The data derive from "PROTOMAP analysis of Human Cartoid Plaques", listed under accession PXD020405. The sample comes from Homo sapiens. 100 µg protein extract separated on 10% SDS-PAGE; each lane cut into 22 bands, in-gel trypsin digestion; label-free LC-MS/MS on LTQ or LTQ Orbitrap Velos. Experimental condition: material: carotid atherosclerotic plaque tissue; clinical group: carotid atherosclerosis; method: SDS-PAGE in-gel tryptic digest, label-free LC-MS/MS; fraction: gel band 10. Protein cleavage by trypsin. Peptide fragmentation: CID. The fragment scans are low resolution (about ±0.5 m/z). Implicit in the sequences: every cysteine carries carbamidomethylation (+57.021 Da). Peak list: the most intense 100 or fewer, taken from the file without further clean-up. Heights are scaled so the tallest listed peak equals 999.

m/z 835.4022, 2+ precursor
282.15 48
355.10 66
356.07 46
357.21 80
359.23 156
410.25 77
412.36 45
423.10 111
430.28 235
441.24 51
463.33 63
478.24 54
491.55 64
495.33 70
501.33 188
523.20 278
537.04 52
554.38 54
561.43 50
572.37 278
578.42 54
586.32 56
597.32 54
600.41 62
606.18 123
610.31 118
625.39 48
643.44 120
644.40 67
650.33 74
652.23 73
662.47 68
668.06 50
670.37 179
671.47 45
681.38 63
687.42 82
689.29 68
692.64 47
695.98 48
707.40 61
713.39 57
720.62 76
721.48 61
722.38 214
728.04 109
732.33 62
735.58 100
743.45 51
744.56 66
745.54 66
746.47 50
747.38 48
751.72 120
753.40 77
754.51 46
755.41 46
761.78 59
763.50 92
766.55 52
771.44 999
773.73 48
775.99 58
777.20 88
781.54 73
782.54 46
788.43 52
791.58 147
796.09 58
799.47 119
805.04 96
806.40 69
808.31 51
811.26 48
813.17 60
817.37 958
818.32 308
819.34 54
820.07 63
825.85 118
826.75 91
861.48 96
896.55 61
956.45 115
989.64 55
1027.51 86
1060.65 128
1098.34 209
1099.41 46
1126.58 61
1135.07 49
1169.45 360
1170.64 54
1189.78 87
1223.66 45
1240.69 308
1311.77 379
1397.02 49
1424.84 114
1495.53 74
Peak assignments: 359.23 y3, 430.28 y4, 501.33 y5, 572.37 y6, 643.44 y7, 861.48 y9, 989.64 y10, 495.33 y10^2, 1060.65 y11, 1189.78 y12, 751.72 y15^2, 610.31 b6, 681.38 b7, 956.45 b9, 1027.51 b10, 1169.45 b12, 1240.69 b13, 1311.77 b14, 1424.84 b15, 412.36 y4-18, 554.38 y6-18, 625.39 y7-18, 463.33 b5-18, 644.40 y7+i, 1170.64 b12+i
Likeliest peptide: [-17.0265]-QGPTNEAQM[+15.9949]AAAAALAR
Match confidence: 99%
Not ruled out: none in contention
Elemental formula: C68H112N22O25S
Backbone bonds with an ion: 12 of 16
Protein: UBX domain-containing protein 6 (UBXN6, Q9BZV1)
Protein positions: 46-62
Stretches of unproven order: Q1-G2, P3-N5, A16-R17